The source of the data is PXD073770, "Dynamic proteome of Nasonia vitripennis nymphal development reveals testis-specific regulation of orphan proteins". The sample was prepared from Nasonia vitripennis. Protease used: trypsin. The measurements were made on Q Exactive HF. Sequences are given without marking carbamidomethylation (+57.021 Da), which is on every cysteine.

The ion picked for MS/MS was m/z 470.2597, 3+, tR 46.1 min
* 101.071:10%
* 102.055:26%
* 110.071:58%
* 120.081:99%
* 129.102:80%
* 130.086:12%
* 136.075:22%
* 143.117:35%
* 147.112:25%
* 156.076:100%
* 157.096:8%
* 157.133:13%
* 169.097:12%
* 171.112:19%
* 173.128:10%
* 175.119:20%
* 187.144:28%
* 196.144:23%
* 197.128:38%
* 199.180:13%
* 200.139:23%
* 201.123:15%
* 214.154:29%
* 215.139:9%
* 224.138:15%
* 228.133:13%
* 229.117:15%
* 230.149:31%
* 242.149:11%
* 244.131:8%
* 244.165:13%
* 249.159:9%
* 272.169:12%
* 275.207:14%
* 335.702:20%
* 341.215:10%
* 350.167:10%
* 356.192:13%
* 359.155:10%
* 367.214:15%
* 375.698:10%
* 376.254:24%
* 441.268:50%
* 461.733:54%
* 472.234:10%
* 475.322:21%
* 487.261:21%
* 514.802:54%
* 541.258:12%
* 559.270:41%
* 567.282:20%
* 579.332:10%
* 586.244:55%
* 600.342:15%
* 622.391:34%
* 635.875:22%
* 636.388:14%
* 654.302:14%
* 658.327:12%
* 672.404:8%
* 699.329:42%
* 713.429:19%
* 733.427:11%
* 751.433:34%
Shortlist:
1) DKDSLVEFVTKK	confident, 99%
Formula: C63H105N15O21; Monoisotopic mass: 1407.7609 Da; Precursor error: -2.6 ppm; Backbone bonds with an ion: 9 of 11; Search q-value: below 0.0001; Protein match: Thioredoxin domain-containing protein (100122126, A0A7M7G729); Measured neutral mass: 1407.757 Da; Order not fixed by the main ion series: D1-K2, S4-L5
Annotated peaks:
E immonium 102.055
F immonium 120.081
y1-H2O 129.102
y1-NH3 130.086
y1 147.112
b2 244.131
y2 275.207
b3 359.155
y6-H2O++ 367.214
y3 376.254
y4 475.322
b5-H2O 541.258
b5 559.270
y5 622.391
y6-H2O 733.427
y6 751.433